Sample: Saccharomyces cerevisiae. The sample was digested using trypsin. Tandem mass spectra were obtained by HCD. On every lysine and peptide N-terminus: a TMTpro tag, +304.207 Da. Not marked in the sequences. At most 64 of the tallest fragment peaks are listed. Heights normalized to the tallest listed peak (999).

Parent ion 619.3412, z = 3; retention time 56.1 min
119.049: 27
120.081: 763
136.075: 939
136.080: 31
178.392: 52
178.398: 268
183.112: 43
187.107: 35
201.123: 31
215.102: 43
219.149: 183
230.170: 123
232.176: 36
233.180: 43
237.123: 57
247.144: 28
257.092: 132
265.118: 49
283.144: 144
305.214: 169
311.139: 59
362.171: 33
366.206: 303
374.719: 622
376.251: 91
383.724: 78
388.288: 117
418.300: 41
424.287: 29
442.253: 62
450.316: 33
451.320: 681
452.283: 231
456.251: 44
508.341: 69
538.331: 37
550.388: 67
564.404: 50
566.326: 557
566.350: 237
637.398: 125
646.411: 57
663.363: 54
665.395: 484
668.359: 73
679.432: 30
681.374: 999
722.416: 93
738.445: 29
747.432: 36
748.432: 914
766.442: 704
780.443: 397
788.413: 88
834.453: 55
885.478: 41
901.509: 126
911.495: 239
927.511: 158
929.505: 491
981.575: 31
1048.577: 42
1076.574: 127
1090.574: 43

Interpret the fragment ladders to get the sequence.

Neutral precursor mass: 1855.002 Da, from m/z 619.3412 at charge 3+.

The y ions, taken from the C-terminus, build up from water plus a proton (19.018):
y1 451.320: +432.302 = K(+304.21)
y2 566.350: +115.030 = D
y3 681.374: +115.024 = D
y4 780.443: +99.069 = V
y5 927.511: +147.068 = F
y6 1090.574: +163.063 = Y
Step from the final y ion to the whole peptide (MH+): 765.44 = a stretch that the mass alone does not identify

b series, read from the N-terminus, beginning at a proton (1.007):
b1 452.283: +451.276 = F with the terminal +304.21
b2 566.326: +114.043 = N
b3 665.395: +99.069 = V
b4 766.442: +101.047 = T
b5 929.505: +163.063 = Y
b6 1076.574: +147.069 = F

The peptide comes out as FNVTYFVDDK, calculated mass 1855.001 Da.

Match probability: 99%
Fragment annotation:
120.081,immonium F
136.075,immonium Y
183.112,int. VT-H2O
187.107,int. VD-CO
201.123,int. VT
215.102,int. VD
219.149,int. FV-CO
237.123,int. TY-CO
247.144,int. FV
265.118,int. TY
283.144,int. YF-CO
305.214,cleaved tag
311.139,int. YF
362.171,int. FVD
424.287,a1
451.320,y1
452.283,b1
538.331,a2
566.326,b2
566.350,y2
637.398,a3
663.363,y3-H2O
665.395,b3
681.374,y3
738.445,a4
748.432,b4-H2O
766.442,b4
780.443,y4
901.509,a5
911.495,b5-H2O
927.511,y5
929.505,b5
1048.577,a6
1076.574,b6
1090.574,y6